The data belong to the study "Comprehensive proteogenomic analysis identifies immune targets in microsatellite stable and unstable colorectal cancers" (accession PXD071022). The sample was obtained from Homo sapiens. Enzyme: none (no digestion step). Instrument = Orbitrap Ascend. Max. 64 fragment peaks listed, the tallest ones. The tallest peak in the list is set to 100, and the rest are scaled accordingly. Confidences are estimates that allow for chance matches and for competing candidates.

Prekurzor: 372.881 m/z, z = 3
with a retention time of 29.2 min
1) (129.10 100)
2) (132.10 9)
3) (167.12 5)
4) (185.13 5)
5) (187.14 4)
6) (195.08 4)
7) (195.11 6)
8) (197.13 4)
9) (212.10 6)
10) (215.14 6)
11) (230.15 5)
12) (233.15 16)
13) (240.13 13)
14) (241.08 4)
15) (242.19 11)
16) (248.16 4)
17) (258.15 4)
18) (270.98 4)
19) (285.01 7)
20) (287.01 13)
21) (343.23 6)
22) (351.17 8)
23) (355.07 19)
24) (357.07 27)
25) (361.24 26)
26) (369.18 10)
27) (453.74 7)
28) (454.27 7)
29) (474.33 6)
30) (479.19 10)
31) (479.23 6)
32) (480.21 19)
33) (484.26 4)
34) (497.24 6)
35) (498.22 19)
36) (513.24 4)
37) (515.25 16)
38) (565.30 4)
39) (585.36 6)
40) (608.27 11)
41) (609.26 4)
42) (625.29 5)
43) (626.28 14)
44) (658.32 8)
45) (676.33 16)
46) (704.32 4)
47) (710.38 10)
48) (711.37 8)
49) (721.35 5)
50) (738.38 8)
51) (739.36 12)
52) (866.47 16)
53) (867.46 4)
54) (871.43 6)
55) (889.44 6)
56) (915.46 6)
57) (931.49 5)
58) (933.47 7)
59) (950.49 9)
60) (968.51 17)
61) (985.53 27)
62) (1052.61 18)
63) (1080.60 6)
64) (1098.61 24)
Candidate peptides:
#1 QEKEQIKTL - 0.99
Modified residues: none
Formula: C48H85N13O17
Explained intensity: 34%
Protein's organism: Homo sapiens
Precursor neutral mass: 1115.621 Da
Residues the ladder does not order: Q1-E4
Explained peaks:
1) (129.10 100) [?]
2) (132.10 9) [y1]
3) (167.12 5) [?]
4) (185.13 5) [?]
5) (187.14 4) [?]
6) (195.08 4) [?]
7) (195.11 6) [?]
8) (197.13 4) [?]
9) (212.10 6) [?]
10) (215.14 6) [y2-H2O]
11) (230.15 5) [?]
12) (233.15 16) [y2]
13) (240.13 13) [?]
14) (241.08 4) [b2-NH3]
15) (242.19 11) [?]
16) (248.16 4) [?]
17) (258.15 4) [?]
18) (270.98 4) [?]
19) (285.01 7) [?]
20) (287.01 13) [?]
21) (343.23 6) [y3-H2O]
22) (351.17 8) [?]
23) (355.07 19) [?]
24) (357.07 27) [?]
25) (361.24 26) [y3]
26) (369.18 10) [b3-NH3]
27) (453.74 7) [?]
28) (454.27 7) [?]
29) (474.33 6) [y4]
30) (479.19 10) [?]
31) (479.23 6) [?]
32) (480.21 19) [?]
33) (484.26 4) [b8-H2O 2+]
34) (497.24 6) [b4-H2O]
35) (498.22 19) [b4-NH3]
36) (513.24 4) [?]
37) (515.25 16) [b4]
38) (565.30 4) [?]
39) (585.36 6) [y5-NH3]
40) (608.27 11) [?]
41) (609.26 4) [?]
42) (625.29 5) [b5-H2O]
43) (626.28 14) [b5-NH3]
44) (658.32 8) [?]
45) (676.33 16) [?]
46) (704.32 4) [?]
47) (710.38 10) [?]
48) (711.37 8) [?]
49) (721.35 5) [?]
50) (738.38 8) [b6-H2O]
51) (739.36 12) [b6-NH3]
52) (866.47 16) [b7-H2O]
53) (867.46 4) [b7-NH3]
54) (871.43 6) [?]
55) (889.44 6) [?]
56) (915.46 6) [?]
57) (931.49 5) [?]
58) (933.47 7) [?]
59) (950.49 9) [?]
60) (968.51 17) [b8-NH3]
61) (985.53 27) [b8]
62) (1052.61 18) [?]
63) (1080.60 6) [?]
64) (1098.61 24) [?]